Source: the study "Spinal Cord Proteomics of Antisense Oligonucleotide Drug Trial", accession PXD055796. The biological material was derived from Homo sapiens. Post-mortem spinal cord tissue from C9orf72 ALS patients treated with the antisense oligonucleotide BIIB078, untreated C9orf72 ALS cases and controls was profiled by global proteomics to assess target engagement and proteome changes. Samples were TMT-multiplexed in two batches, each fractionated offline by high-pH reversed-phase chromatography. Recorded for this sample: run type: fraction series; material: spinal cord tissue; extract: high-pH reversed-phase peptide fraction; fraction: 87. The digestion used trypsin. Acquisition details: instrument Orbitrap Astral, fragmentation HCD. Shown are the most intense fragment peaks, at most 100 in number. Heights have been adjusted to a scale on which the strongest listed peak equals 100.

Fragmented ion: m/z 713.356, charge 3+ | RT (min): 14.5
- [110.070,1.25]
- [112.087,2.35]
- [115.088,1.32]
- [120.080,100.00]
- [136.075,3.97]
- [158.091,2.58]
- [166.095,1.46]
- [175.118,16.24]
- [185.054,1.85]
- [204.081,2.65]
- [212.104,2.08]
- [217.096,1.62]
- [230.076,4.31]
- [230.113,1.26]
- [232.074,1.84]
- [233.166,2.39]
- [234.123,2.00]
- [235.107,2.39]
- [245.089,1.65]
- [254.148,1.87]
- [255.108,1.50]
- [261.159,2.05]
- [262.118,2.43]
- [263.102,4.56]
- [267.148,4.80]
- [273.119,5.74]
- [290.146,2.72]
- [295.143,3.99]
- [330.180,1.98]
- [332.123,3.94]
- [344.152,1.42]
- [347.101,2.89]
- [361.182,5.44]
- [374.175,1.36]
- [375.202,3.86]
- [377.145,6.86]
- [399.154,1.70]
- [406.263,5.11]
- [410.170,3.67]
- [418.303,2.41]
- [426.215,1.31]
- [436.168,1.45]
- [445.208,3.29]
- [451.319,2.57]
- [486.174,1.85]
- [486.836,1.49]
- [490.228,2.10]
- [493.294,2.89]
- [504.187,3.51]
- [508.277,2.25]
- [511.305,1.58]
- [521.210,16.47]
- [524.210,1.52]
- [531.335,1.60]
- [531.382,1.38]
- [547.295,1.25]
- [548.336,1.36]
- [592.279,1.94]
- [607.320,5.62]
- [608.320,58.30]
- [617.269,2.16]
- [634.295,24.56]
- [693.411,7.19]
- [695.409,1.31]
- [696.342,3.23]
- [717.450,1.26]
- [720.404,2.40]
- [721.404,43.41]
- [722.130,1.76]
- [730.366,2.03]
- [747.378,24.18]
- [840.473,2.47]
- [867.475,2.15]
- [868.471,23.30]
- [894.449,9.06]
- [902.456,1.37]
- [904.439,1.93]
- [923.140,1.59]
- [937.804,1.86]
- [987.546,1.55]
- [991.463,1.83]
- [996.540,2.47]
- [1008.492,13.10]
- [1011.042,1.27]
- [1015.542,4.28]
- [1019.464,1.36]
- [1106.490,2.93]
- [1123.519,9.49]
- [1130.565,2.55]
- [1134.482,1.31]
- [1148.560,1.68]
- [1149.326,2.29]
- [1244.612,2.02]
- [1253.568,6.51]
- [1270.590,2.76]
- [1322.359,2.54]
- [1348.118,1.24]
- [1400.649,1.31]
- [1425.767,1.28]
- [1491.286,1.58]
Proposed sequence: (tmtpro)-TSDIFFDNFIIC(cam)ADR
How sure: near certain
Modifications: a TMTpro tag on the N-terminus and carbamidomethylation on C12
Molecular formula: C90[13C]7H145N21[15N]2O29S
Theoretical neutral mass: 2137.0475 Da
Explained intensity: 82%
Bonds covered: 14 of 14
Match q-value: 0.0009
Organism: Homo sapiens
Precursor neutral mass: 2137.046 Da
Residues the ladder does not order: none
Peak labels:
- 175.118: y1
- 290.146: y2
- 361.182: y3
- 521.210: y4
- 634.295: y5
- 747.378: y6
- 894.449: y7
- 1008.492: y8
- 1123.519: y9
- 1270.590: y10
- 406.263: b1
- 493.294: b2
- 608.320: b3
- 721.404: b4
- 868.471: b5
- 1015.542: b6
- 1130.565: b7
- 1244.612: b8
- 158.091: y1-NH3
- 273.119: y2-NH3
- 344.152: y3-NH3
- 504.187: y4-NH3
- 617.269: y5-NH3
- 991.463: y8-NH3
- 1106.490: y9-NH3
- 1253.568: y10-NH3
- 693.411: a4
- 840.473: a5
- 987.546: a6
- 204.081: internal C(cam)A-CO
- 230.076: internal DN
- 232.074: internal C(cam)A
- 233.166: internal IF-CO
- 234.123: internal NF-CO
- 235.107: internal FD-CO
- 261.159: internal IF
- 262.118: internal NF
- 263.102: internal FD
- 267.148: internal FF-CO
- 295.143: internal FF
- 347.101: internal C(cam)AD
- 375.202: internal NFI
- 377.145: internal FDN
- 410.170: internal FFD
- 490.228: internal DNFI
- 524.210: internal FFDN
- 112.087: immonium R-NH3
- 120.080: immonium F